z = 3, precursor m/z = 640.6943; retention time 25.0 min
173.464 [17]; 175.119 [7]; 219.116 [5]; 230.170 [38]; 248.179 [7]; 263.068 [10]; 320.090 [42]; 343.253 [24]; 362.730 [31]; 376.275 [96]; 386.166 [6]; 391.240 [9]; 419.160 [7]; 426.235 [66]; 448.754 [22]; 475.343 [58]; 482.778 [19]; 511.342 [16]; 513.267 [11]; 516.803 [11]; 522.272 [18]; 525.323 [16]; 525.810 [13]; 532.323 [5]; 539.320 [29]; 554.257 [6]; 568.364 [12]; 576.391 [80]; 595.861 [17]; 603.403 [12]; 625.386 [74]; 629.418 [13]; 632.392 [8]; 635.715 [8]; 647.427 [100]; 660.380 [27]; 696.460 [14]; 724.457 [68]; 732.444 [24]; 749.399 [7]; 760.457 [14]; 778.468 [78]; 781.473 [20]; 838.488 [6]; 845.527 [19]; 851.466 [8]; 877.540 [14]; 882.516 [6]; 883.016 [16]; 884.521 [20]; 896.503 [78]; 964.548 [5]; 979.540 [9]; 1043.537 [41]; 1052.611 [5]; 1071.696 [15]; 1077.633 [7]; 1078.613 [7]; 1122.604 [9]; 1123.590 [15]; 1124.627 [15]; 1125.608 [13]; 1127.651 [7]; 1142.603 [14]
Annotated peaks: y1 +K[+229.1629] (376.275) | y2 +V (475.343) | y3 +T (576.391) | y4 +A (647.427) | y5 +M (778.468) | y6 +V (877.540) | b1 +[+229.1629]-L (343.253) | b3 +PA (511.342) | b4 +G (568.364) | b5 +G (625.386) | b6 +V (724.457) | b7 +G (781.473) | b8 +D (896.503) | b9 +M[+15.9949] (1043.537) | b10 +V (1142.603) | y4-H2O (629.418) | y5-H2O (760.457) | b9-CH4SO (979.540) | b10-CH4SO (1078.613) | a6 (696.460) | int. DM[+15.9949] (263.068) | int. GDM[+15.9949] (320.090) | int. VGDM[+15.9949] (419.160) | whole tag (230.170)
Candidates:
#1 [+229.1629]-LPAGGVGDM[+15.9949]VMATVK[+229.1629], very high
Chemical formula: C78[13C]8H148N18[15N]2O24S2
Matched intensity: 62%
Cleavages seen: 13 of 14
Source protein: 60S ribosomal protein l23-like protein (CTHT_0074440, G0SI44)
Protein positions: 51-65
Neutral mass: 1919.061 Da
Order not fixed by the main ion series: P2-A3

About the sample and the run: organism=Thermochaetoides thermophila. Sample conditions: strain: CGMCC 3.17990; material: mycelium; medium: CCM medium; time: 3 days growth; temperature: 30, 50 and 55 °C mixed in one TMT set; fraction: 13. Proteolytic enzyme: trypsin. The measurements used Q Exactive Plus as the mass spectrometer and HCD for fragmentation.